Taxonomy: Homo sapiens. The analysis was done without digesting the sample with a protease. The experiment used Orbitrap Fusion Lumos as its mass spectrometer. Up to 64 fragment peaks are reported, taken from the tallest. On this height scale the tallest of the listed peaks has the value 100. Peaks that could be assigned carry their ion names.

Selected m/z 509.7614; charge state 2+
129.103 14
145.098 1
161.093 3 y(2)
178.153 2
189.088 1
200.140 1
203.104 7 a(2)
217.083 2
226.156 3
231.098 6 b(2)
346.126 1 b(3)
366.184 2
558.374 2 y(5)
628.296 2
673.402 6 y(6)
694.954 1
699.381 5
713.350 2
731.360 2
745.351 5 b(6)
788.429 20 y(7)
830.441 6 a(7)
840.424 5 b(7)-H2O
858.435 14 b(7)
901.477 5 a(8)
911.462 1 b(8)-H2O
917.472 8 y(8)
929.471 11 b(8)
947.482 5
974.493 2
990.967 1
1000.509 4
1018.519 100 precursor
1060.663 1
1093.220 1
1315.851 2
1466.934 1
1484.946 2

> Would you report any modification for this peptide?
Nope.

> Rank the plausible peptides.
- TEDDRKLAA	secure, 99%